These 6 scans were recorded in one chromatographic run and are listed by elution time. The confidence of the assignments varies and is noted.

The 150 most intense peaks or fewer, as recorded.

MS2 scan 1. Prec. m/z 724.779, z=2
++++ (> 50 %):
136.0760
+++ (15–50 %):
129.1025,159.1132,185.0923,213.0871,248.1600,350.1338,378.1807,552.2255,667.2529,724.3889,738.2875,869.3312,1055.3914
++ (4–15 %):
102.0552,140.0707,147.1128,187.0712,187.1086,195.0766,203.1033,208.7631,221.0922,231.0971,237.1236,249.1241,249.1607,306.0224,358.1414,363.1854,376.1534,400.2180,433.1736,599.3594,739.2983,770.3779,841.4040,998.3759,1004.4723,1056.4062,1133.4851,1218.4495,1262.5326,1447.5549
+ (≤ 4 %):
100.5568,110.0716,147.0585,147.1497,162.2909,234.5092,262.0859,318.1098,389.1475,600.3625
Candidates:
1) ETYGEMADC[Propionamide]C[Carbamidomethyl]AK - 90%
Cleavages seen: 9 of 11; From protein: Albumin (ALB, P02768); Location: 106-117; Species: Homo sapiens; Residues whose order the peaks leave open: E1-T2, C10-A11
Annotated peaks:
m/z 147.1128: y1+ +K
m/z 378.1807: y3+ +C[Carbamidomethyl]A
m/z 552.2255: y4+ +C[Propionamide]
m/z 667.2529: y5+ +D
m/z 738.2875: y6+ +A
m/z 869.3312: y7+ +M
m/z 998.3759: y8+ +E
m/z 1055.3914: y9+ +G
m/z 1218.4495: y10+ +Y
m/z 231.0971: b2+ +ET
m/z 129.1025: y1-H2O+
m/z 213.0871: b2-H2O+
m/z 376.1534: b3-H2O+
m/z 433.1736: b4-H2O+
m/z 102.0552: a1+
m/z 203.1033: a2+
m/z 187.0712: internal GE
m/z 221.0922: internal YG
m/z 318.1098: internal GEM
m/z 350.1338: internal YGE
m/z 389.1475: internal GEMA
m/z 136.0760: Imm-Y

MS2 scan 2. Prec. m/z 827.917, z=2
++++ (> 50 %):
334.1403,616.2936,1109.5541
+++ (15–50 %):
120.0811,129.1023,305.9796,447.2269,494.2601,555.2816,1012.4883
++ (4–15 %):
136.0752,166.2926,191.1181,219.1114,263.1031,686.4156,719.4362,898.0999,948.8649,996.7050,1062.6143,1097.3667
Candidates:
1) AFDLVPPEAVPEQKD - 90%
Cleavages seen: 6 of 14; From protein: Phosphopentomutase (PGM2, Q96G03); Location: 269-283; Species: Homo sapiens; Cleavage: one end was not made by the enzyme; Residues whose order the peaks leave open: A1-F2, P7-V10, P11-D15
Annotated peaks:
m/z 616.2936: y5+
m/z 1012.4883: y9+
m/z 1109.5541: y10+ +P
m/z 555.2816: y10++
m/z 219.1114: b2+ +AF
m/z 334.1403: b3+ +D
m/z 447.2269: b4+ +L
m/z 191.1181: a2+
m/z 263.1031: internal FD
m/z 494.2601: internal PPEAV
m/z 120.0811: Imm-F

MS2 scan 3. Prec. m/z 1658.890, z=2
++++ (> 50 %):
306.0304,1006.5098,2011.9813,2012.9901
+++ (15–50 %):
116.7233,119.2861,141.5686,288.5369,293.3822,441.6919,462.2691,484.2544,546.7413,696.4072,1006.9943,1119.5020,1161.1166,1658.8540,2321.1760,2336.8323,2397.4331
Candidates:
1) LVNQQLLADPLVPPQLTIKDFYMTDSISR via the M+1 peak - 60%
2) something unlisted - 40%
Annotated peaks:
m/z 462.2691: y4+
m/z 1119.5020: y9+
m/z 2011.9813: y17+
m/z 1006.5098: y17++
m/z 2321.1760: y20+ +PLV
m/z 1161.1166: y20++
m/z 696.4072: b6+
m/z 484.2544: internal NQQL
m/z 2012.9901: y17+ 13C

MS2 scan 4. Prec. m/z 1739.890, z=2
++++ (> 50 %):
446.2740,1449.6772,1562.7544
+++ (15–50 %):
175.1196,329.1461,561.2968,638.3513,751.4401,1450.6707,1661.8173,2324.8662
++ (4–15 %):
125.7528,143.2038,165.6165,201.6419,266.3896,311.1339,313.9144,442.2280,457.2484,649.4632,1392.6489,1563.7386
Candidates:
1) EAQLLTLQNTSEFDILVIGGGATGSGC[Carbamidomethyl]ALDAVTR via the M+1 peak - 80%
2) EAQLLTLQN[Deamidated]TSEFDILVIGGGATGSGC[Carbamidomethyl]ALDAVTR - 5%
Deamidation and a 13C precursor both add about 1 Da.
From protein: Glycerol-3-phosphate dehydrogenase, mitochondrial (GPD2, P43304); Location: 58-91; Species: Homo sapiens
Annotated peaks, taking the likeliest candidate:
m/z 175.1196: y1+ +R
m/z 446.2740: y4+ +AVT
m/z 561.2968: y5+ +D
m/z 1392.6489: y15+
m/z 1449.6772: y16+ +G
m/z 1562.7544: y17+ +I
m/z 1661.8173: y18+ +V
m/z 329.1461: b3+ +EAQ
m/z 442.2280: b4+ +L
m/z 311.1339: b3-H2O+
m/z 638.3513: b6-H2O+
m/z 751.4401: b7-H2O+
m/z 1450.6707: y16+ 13C

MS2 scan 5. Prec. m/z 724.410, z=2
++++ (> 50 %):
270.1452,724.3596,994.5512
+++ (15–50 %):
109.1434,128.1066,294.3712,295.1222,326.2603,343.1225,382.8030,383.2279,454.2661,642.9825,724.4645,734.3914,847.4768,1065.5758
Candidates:
1) [Acetyl]-LNLAFIANLFNR - 40%
2) something unlisted - 60%
Annotated peaks:
m/z 734.3914: y6+
m/z 847.4768: y7+ +I
m/z 994.5512: y8+ +F
m/z 1065.5758: y9+ +A
m/z 270.1452: b2+ +[Acetyl]-LN
m/z 383.2279: b3+ +L
m/z 454.2661: b4+ +A
m/z 128.1066: a1+

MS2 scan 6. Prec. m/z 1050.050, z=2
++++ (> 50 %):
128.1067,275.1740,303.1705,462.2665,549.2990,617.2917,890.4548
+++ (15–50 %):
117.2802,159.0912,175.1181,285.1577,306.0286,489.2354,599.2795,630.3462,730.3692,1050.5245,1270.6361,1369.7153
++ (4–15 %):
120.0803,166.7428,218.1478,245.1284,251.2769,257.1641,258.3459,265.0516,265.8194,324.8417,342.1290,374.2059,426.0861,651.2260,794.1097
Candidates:
1) [Acetyl]-LFADAGLVC[Carbamidomethyl]ITSFISPFAK - 85%
2) something unlisted - 15%
Cleavages seen: 9 of 18; From protein: Bifunctional 3'-phosphoadenosine 5'-phosphosulfate synthase 2 (PAPSS2, O95340); Location: 109-127; Species: Homo sapiens; Residues whose order the peaks leave open: L1-F2, A5-G6, C9-I14, P16-F17, A18-K19
Annotated peaks:
m/z 218.1478: y2+ +AK
m/z 462.2665: y4+ +PF
m/z 549.2990: y5+ +S
m/z 1270.6361: y11+
m/z 1369.7153: y12+ +V
m/z 303.1705: b2+ +[Acetyl]-LF
m/z 374.2059: b3+ +A
m/z 489.2354: b4+ +D
m/z 617.2917: b6+ +AG
m/z 730.3692: b7+ +L
m/z 890.4548: y17-NH3++
m/z 285.1577: b2-H2O+
m/z 599.2795: b6-H2O+
m/z 128.1067: a1+
m/z 275.1740: a2+
m/z 245.1284: internal PF
m/z 120.0803: Imm-F

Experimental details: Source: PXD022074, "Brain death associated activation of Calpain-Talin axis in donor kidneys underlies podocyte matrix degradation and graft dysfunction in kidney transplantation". In terms of species, the sample is from Homo sapiens. Sample details: run type: fraction series; material: kidney cortex biopsy, pooled; fraction: gel slice 10. Digested with trypsin. Recorded on Q Exactive HF.